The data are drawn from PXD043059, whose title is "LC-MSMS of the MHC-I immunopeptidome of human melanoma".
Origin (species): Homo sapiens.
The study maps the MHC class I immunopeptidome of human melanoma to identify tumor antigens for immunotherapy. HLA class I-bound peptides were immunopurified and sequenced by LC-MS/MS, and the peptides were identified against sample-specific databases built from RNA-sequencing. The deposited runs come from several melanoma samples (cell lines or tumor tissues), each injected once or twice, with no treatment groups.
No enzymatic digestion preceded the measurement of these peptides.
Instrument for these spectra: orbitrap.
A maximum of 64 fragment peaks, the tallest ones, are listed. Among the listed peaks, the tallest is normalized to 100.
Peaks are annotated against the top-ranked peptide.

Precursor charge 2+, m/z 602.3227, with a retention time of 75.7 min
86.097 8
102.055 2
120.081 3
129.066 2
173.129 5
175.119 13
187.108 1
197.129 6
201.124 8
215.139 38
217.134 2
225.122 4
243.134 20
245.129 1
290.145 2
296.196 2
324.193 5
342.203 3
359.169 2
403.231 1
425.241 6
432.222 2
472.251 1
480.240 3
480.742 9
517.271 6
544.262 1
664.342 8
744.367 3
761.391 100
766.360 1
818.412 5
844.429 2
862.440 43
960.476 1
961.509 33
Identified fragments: 175.119 y1, 290.145 y2, 403.231 y3, 517.271 y4, 664.342 y5, 761.391 y6, 862.440 y7, 961.509 y8, 243.134 b2, 342.203 b3, 744.367 y6-NH3, 844.429 y7-H2O, 472.251 y8-H2O++, 225.122 b2-H2O, 324.193 b3-H2O, 425.241 b4-H2O, 102.055 a1, 215.139 a2, 173.129 VT-CO internal, 201.124 VT internal, 217.134 PF-CO internal, 245.129 PF internal, 359.169 PFN internal, 86.097 imm(L/I), 120.081 imm(F)
Best match: EIVTPFNIDR (99%)
PTMs: none
Calculated monoisotopic mass: 1202.6295 Da
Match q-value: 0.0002
From protein: DNA-directed RNA polymerase II subunit RPB1 (POLR2A, P24928)
Observed mass: 1202.631 Da